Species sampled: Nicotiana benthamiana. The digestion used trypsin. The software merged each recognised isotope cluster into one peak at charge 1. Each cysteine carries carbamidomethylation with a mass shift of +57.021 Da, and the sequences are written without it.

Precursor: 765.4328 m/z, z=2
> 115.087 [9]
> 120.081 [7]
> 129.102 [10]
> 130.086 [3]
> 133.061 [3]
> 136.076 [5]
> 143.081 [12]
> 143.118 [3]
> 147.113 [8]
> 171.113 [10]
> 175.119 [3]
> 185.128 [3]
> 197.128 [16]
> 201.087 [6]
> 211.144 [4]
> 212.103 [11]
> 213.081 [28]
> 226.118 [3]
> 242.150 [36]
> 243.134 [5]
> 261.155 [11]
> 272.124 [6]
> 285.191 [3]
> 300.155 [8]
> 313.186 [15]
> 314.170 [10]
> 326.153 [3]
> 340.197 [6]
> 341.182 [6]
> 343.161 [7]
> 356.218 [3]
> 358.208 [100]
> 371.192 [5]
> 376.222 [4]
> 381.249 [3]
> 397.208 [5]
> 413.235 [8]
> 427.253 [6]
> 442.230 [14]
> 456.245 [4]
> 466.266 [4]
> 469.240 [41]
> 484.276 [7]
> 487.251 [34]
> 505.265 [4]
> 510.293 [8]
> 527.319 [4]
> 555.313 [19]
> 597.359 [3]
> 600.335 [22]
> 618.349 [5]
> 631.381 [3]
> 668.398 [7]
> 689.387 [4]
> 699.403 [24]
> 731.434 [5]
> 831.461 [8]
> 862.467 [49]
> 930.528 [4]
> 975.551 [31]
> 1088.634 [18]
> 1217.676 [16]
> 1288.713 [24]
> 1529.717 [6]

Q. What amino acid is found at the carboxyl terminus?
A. Lysine, written K.

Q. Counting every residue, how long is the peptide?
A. The peptide is 14 residues long.

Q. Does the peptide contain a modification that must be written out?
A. No, none to report.

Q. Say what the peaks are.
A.
m/z 115.087: a2
m/z 129.102: y1-H2O
m/z 130.086: y1-NH3
m/z 136.076: imm. Y
m/z 143.081: b2
m/z 143.118: internal-AV-CO
m/z 147.113: y1
m/z 171.113: internal-AV
m/z 201.087: internal-AE
m/z 212.103: internal-PN
m/z 242.150: b3
m/z 243.134: internal-EL
m/z 261.155: y2
m/z 285.191: a4
m/z 300.155: internal-VAE
m/z 313.186: b4
m/z 314.170: internal-AEL
m/z 340.197: y3-H2O
m/z 341.182: y3-NH3
m/z 356.218: internal-ELL
m/z 358.208: y3
m/z 371.192: internal-AVAE
m/z 376.222: internal-LYV
m/z 427.253: internal-AELL
m/z 442.230: b5
m/z 469.240: y4-H2O
m/z 487.251: y4
m/z 505.265: internal-YVLE
m/z 527.319: a6
m/z 555.313: b6
m/z 600.335: y5
m/z 668.398: b7
m/z 699.403: y6
m/z 831.461: b8
m/z 862.467: y7
m/z 930.528: b9
m/z 975.551: y8
m/z 1088.634: y9
m/z 1217.676: y10
m/z 1288.713: y11

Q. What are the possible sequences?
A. AAVAELLYVLEPNK
Chance of being right: 99%

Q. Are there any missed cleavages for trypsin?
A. The peptide contains none.

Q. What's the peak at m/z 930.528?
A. At m/z 930.528: b9, corresponding to the first 9 residues (AAVAELLYV), charge 1+.